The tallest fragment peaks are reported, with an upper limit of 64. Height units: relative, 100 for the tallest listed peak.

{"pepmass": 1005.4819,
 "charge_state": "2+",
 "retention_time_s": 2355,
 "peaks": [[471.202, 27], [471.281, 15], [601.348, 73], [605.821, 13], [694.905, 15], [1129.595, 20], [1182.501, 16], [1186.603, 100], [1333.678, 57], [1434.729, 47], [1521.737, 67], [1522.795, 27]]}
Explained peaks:
y5+: 601.348
y9+: 1129.595
y10+ +G: 1186.603
y11+ +F: 1333.678
y12+ +T: 1434.729
y13+ +S: 1521.737
b10+: 1182.501
b4-H2O+: 471.202
Proposed peptides:
1. NTSWSTFGDWNLPMVVR (fairly confident, 90%)
Modified residues: none
Monoisotopic mass: 2008.9465 Da
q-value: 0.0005
Measured neutral mass: 2008.949 Da
Stretches of unproven order: N1-W4, D9-W10, N11-L12, P13-R17

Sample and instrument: Sample source (organism): Myxococcus xanthus DK 1622. Experimental condition: strain: DK1622 background; material: cells. Enzyme used for proteolysis: trypsin. Fragmentation by HCD; spectra measured on Orbitrap Exploris 480.